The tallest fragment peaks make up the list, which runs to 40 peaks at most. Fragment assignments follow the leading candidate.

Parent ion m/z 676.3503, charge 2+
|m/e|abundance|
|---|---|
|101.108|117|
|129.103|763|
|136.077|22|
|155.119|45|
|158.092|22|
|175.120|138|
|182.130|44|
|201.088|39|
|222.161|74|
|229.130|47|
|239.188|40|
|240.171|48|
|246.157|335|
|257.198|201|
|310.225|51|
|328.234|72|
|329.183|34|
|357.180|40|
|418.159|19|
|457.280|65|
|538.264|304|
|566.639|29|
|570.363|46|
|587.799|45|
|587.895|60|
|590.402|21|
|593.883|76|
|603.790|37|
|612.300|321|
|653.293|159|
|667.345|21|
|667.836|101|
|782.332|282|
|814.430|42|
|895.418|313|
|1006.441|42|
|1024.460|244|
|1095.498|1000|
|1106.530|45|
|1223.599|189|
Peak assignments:
  175.120 y1+
  246.157 y2+
  538.264 y4+
  653.293 y5+
  782.332 y6+
  895.418 y7+
  1024.460 y8+
  1095.498 y9+
  1223.599 y10+
  612.300 y10++
  257.198 b2+
  328.234 b3+
  457.280 b4+
  570.363 b5+
  814.430 b7+
  1106.530 b9+
  158.092 y1-NH3+
  229.130 y2-NH3+
  1006.441 y8-H2O+
  603.790 y10-NH3++
  239.188 b2-H2O+
  240.171 b2-NH3+
  310.225 b3-H2O+
  101.108 a1+
  667.345 parent-H2O++
  667.836 parent-NH3++
  201.088 internal AE
  329.183 internal KAE
  136.077 immonium Y
Candidate: KKAEIEDYEAR 99%
Chemical formula: C58H94N16O21 | Calculated mass: 1350.6779 Da | Precursor error: +6.0 ppm | Explained intensity: 78% | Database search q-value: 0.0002 | Protein: PH domain-containing protein DDB_G0275795 (DDB_G0275795, Q1ZXL0) | Location: 543-553 | Species: Dictyostelium discoideum | Observed mass: 1350.686 Da | Order not shown by the fragments: Y8-E9

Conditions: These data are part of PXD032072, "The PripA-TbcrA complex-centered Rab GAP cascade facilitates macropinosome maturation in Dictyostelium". Sample source (organism): Dictyostelium discoideum. enzyme=trypsin. The instrument was Q Exactive, and the fragmentation method was HCD.